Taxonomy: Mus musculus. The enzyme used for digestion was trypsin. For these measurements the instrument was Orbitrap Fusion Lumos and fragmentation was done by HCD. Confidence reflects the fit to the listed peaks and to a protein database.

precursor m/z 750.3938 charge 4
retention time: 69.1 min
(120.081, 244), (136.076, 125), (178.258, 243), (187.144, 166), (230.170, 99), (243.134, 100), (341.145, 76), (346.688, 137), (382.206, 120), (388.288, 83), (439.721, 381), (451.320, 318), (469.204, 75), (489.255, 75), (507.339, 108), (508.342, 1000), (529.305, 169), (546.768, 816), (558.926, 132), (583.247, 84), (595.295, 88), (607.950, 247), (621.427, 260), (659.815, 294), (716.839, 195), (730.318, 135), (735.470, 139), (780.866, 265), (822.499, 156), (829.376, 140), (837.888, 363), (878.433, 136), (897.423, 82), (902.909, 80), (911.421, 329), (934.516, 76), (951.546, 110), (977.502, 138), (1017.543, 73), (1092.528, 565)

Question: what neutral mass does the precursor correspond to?
From (m/z − 1.00728) × 4 we get 2997.546 Da.

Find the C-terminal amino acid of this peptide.
K, that is, lysine.

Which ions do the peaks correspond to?
| m/z | ion |
|---|---|
| 451.320 | y1 |
| 508.342 | y2 |
| 621.427 | y3 |
| 735.470 | y4 |
| 822.499 | y5 |
| 951.546 | y6 |
| 529.305 | b2 |
| 346.688 | b3(2+) |
| 382.206 | b4(2+) |
| 878.433 | b5 |
| 439.721 | b5(2+) |
| 977.502 | b6 |
| 489.255 | b6(2+) |
| 1092.528 | b7 |
| 546.768 | b7(2+) |
| 595.295 | b8(2+) |
| 659.815 | b9(2+) |
| 716.839 | b10(2+) |
| 780.866 | b11(2+) |
| 837.888 | b12(2+) |
| 911.421 | b13(2+) |
| 934.516 | y6-17 |
| 829.376 | b12-17(2+) |
| 902.909 | b13-17(2+) |
| 243.134 | int LE |
| 341.145 | int PEN |
| 469.204 | int PENQ |
| 583.247 | int PENQN |
| 730.318 | int PENQNF |
| 120.081 | immonium F |
| 136.076 | immonium Y |

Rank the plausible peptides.
(+304.21)-SHYADVDPENQNFLLESNLGK(+304.21) (very strong, 99%)

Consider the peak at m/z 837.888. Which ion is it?
At m/z 837.888: b12(2+), corresponding to the first 12 residues (SHYADVDPENQN), charge 2+.

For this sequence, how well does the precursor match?
Theoretical m/z 750.3905; mass error +4.4 ppm.